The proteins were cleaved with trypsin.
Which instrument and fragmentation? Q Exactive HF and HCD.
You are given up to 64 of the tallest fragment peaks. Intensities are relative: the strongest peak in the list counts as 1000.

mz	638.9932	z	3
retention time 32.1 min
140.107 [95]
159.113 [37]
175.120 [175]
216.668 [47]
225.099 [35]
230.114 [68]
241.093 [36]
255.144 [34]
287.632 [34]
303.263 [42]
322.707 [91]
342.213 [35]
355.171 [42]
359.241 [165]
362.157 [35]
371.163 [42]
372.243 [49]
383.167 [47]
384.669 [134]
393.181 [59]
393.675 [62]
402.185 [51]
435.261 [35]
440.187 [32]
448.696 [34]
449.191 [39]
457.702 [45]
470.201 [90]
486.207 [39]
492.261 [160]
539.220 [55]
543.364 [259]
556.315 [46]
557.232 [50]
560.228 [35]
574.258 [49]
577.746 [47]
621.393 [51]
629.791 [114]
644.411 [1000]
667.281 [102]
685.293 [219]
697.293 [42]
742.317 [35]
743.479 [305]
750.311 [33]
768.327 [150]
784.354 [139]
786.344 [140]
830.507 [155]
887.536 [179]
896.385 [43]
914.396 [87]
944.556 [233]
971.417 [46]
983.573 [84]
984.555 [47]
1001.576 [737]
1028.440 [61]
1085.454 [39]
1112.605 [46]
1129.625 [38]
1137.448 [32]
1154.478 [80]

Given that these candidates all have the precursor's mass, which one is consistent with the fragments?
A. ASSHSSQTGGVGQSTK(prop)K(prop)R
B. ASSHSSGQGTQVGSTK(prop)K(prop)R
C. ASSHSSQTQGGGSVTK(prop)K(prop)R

C: ASSHSSQTQGGGSVTK(prop)K(prop)R. Matched ions (b and y): 12 for A, 11 for B and 24 for C.

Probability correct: 90%
What each peak is: y1 = 175.120, SH internal = 225.099, QT internal = 230.114, y4^2 = 322.707, y2-NH3 = 342.213, a4 = 355.171, y2 = 359.241, y5^2 = 372.243, b4 = 383.167, b8-H2O^2 = 384.669, b8^2 = 393.675, y7-H2O^2 = 435.261, HSSQ internal = 440.187, b9-H2O^2 = 448.696, b9-NH3^2 = 449.191, b9^2 = 457.702, b5 = 470.201, b10^2 = 486.207, b6-H2O = 539.220, y3 = 543.364, y10-H2O^2 = 556.315, b6 = 557.232, b13-H2O^2 = 577.746, y4 = 644.411, b7-H2O = 667.281, b7 = 685.293, y5 = 743.479, b8-H2O = 768.327, b8 = 786.344, y6 = 830.507, y7 = 887.536, b9-H2O = 896.385, b9 = 914.396, y8 = 944.556, b10 = 971.417, y9-H2O = 983.573, y9-NH3 = 984.555, y9 = 1001.576, b11 = 1028.440, b12 = 1085.454, y10-NH3 = 1112.605, y10 = 1129.625, b13-H2O = 1154.478